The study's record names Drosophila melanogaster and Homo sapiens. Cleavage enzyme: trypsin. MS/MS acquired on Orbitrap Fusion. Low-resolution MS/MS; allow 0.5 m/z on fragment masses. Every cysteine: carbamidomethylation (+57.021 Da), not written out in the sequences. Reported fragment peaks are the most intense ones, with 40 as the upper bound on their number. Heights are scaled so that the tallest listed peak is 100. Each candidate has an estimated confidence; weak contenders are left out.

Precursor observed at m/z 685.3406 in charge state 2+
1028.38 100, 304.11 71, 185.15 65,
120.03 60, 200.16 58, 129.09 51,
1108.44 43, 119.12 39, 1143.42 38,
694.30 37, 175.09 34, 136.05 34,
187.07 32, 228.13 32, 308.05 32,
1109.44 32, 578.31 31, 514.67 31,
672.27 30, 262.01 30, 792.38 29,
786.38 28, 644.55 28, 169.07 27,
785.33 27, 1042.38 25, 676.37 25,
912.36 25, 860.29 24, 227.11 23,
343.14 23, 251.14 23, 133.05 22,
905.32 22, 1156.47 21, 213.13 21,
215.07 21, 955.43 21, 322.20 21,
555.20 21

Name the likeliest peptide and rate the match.
#1 VDLSNFFKDER: 0.99

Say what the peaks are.
304.11,y2
120.03,imm(F)
694.30,y5
175.09,y1
187.07,a2
578.31,y9++
1042.38,y8
215.07,b2
955.43,y7

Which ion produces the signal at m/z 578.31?
m/z 578.31 = y9++; the last 9 residues (LSNFFKDER), charge 2+.